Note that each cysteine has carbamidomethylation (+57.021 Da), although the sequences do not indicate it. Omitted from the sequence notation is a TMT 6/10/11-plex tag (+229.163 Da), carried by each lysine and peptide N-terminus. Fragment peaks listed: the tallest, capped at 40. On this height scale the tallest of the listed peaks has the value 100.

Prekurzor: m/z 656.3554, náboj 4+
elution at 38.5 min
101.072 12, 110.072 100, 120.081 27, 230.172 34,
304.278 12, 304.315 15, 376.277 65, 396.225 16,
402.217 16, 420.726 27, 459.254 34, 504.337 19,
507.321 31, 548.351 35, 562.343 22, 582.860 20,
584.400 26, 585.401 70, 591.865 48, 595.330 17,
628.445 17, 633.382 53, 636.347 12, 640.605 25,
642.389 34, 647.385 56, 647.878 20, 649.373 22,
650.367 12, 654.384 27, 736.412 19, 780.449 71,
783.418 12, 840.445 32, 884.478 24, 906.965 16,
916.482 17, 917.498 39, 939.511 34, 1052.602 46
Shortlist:
* LEQM(+15.99)PSKEDAVEHFMK [strong, 90%]
Modifications: oxidation on M4; Chemical formula: C107[13C]12H191N24[15N]3O34S2; Error: +4.7 ppm; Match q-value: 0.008; Source protein: Poly [ADP-ribose] polymerase 1 (Parp1, P27008); Residues: 601-616; Organism: Rattus norvegicus; Neutral mass: 2621.392 Da
Labelled peaks:
m/z 110.072: immonium H
m/z 376.277: y(1)
m/z 230.172: tag ion
m/z 507.321: y(2)
m/z 654.384: y(3)
m/z 120.081: immonium F
m/z 916.482: b(12)++
m/z 396.225: y(4)++
m/z 101.072: immonium Q
m/z 636.347: b(7)-NH3++
Another precursor seems to contribute: GDGPVQGVIHFEQK, 3+, precursor 657.04. Ions: b(2) 402.217, y(2) 504.337, y(3) 633.382, y(4) 780.449, b(6) 783.418, b(7) 840.445, b(8) 939.511, b(9) 1052.602

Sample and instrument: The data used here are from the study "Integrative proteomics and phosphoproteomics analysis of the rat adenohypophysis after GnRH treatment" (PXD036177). Origin (species): Rattus norvegicus. Recorded for this sample: material: adenohypophysis; multiplexed conditions: negative control and GnRH (gonadorelin) treated. Enzyme used for proteolysis: trypsin. MS instrument: Q Exactive HF | fragmentation: HCD.